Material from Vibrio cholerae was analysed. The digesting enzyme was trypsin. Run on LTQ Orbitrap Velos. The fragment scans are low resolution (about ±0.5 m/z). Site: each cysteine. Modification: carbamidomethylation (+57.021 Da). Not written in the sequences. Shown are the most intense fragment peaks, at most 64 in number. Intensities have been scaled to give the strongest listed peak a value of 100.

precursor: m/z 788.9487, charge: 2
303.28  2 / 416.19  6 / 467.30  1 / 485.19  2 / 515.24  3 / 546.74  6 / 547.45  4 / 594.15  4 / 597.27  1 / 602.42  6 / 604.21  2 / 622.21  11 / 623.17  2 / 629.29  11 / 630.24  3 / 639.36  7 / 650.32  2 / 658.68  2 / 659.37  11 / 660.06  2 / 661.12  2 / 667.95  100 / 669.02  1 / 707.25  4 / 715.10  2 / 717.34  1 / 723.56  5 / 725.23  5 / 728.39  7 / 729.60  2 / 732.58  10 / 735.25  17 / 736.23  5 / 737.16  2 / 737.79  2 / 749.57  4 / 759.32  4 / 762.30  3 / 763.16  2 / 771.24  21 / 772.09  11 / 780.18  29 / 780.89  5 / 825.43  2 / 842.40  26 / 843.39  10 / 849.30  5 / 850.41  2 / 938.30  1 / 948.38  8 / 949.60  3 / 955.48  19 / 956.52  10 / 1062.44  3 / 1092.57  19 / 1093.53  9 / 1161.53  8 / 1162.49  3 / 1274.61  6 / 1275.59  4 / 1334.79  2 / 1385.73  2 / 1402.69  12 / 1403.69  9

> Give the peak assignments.
667.95	y(12) 2+
780.18	precursor-H2O 2+
842.40	y(7)
1092.57	y(9)
955.48	y(8)
735.25	b(7)
1402.69	b(13)
622.21	b(6)
629.29	y(5)
732.58	y(13) 2+
956.52	y(8) M+1
843.39	y(7) M+1
1093.53	y(9) M+1
1403.69	b(13) M+1
1161.53	b(11)
948.38	b(9)
728.39	y(6)
639.36	y(11) 2+
546.74	y(9) 2+
416.19	y(3)
1274.61	b(12)
849.30	b(8)
736.23	b(7) M+1
594.15	a(6)
1275.59	b(12) M+1
707.25	a(7)
1162.49	b(11) M+1
515.24	y(4)
630.24	y(5) M+1
1062.44	b(10)
1334.79	y(12)
623.17	b(6) M+1
1385.73	b(13)-NH3
825.43	y(7)-NH3
485.19	b(5)
850.41	b(8) M+1
604.21	b(6)-H2O
717.34	b(7)-H2O

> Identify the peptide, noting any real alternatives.
IEGGQHLNVNVLKR
Assignment confidence: confident

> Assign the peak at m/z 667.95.
m/z 667.95, ion y(12) 2+, the last 12 residues (GGQHLNVNVLKR), charge 2+.